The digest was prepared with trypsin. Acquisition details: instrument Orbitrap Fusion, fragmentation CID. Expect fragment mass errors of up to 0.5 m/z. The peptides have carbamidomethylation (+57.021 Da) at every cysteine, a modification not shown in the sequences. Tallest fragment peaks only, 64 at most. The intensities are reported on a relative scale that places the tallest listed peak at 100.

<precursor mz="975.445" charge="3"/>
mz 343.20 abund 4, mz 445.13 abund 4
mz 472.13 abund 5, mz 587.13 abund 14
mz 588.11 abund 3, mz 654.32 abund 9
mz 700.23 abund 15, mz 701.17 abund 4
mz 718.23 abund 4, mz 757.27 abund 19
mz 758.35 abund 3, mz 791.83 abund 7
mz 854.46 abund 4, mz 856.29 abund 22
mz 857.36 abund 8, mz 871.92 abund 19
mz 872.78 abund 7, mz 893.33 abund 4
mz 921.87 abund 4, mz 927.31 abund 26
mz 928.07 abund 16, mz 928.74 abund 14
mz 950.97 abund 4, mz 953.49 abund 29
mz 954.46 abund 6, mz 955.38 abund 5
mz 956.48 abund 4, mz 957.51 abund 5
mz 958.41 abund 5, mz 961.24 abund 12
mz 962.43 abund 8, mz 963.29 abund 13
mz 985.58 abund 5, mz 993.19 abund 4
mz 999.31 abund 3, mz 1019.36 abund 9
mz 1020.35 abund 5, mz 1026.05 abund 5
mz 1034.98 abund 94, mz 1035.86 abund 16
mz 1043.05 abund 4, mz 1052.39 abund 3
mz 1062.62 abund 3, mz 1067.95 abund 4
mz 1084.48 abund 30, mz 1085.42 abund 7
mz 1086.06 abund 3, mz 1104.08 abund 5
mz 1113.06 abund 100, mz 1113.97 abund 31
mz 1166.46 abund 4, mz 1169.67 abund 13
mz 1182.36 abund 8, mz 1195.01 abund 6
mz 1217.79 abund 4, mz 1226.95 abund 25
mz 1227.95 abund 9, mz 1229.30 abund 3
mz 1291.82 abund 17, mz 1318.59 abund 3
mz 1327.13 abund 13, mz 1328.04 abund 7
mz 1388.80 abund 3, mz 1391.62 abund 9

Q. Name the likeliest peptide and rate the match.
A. [+43.0058]-VEAEDLGVYYCFQGSHVPYTFGGGTK - 90%

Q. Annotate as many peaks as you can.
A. {"927.31": "y9+", "654.32": "y13++", "718.23": "y14++", "791.83": "y15++", "871.92": "y16++", "953.49": "y17++", "1034.98": "y18++", "1084.48": "y19++", "1113.06": "y20++", "1169.67": "y21++", "1226.95": "y22++", "1291.82": "y23++", "1327.13": "y24++", "1391.62": "y25++", "343.20": "b3+", "472.13": "b4+", "587.13": "b5+", "700.23": "b6+", "757.27": "b7+", "856.29": "b8+", "1019.36": "b9+", "1182.36": "b10+", "999.31": "b17++", "588.11": "b5+ isotope", "701.17": "b6+ isotope", "758.35": "b7+ isotope", "857.36": "b8+ isotope", "1020.35": "b9+ isotope"}